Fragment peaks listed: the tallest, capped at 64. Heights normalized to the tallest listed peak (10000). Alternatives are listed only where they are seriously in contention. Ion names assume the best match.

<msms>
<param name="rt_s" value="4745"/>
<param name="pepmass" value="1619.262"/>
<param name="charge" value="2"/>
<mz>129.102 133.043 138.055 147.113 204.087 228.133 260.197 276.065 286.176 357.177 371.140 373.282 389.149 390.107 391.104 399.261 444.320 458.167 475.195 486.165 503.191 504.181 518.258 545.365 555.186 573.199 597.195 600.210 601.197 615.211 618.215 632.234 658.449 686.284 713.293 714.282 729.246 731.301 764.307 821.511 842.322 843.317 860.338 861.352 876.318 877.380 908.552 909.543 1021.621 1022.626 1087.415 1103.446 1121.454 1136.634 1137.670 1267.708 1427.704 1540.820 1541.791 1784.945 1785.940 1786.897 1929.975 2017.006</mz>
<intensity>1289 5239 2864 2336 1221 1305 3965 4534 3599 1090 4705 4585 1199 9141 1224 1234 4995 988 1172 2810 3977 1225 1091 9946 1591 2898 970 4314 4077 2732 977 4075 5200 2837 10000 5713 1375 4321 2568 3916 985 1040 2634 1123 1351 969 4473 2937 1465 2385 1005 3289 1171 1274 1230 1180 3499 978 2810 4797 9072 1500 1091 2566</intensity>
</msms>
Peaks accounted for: y1 147.11; y2 260.20; y3 373.28; y4 444.32; y5 545.37; y6 658.45; y7 821.51; y8 908.55; y9 1021.62; y10 1136.63; y11 1267.71; y12 1427.70; y13 1540.82; y15 1784.95; b3 389.15; b4 504.18; b5 618.22; b6 731.30; b7 860.34; b9 1121.45; y1-H2O 129.10; b3-H2O 371.14; b4-H2O 486.17; b5-H2O 600.21; b5-NH3 601.20; b6-H2O 713.29; b6-NH3 714.28; b7-H2O 842.32; b7-NH3 843.32; b9-H2O 1103.45; internal NL 228.13; internal C(+57.02)D 276.07; internal ITA 286.18; internal NLE 357.18; internal C(+57.02)DN 390.11; internal ITAL 399.26; internal C(+57.02)DNL 503.19; internal PFLC(+57.02)MD 764.31; C(cam) immonium 133.04; y15 13C 1785.94
Match: EVC(+57.02)DNLENFTSGSPFLC(+57.02)MDLSYITALLK
Estimated probability: 99%
Elemental formula: C142H221N33O47S3
Monoisotopic mass: 3236.5080 Da
Share of listed intensity explained: 77%
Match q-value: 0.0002
Measured neutral mass: 3236.509 Da
Order not shown by the fragments: E1-C3, N8-F9, T10-S13, P14-F15

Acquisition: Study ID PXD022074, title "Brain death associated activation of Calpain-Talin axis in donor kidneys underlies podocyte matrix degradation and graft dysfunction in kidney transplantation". In terms of species, the sample is from Homo sapiens. Proteins were subjected to digestion with trypsin. Instrument: Q Exactive HF.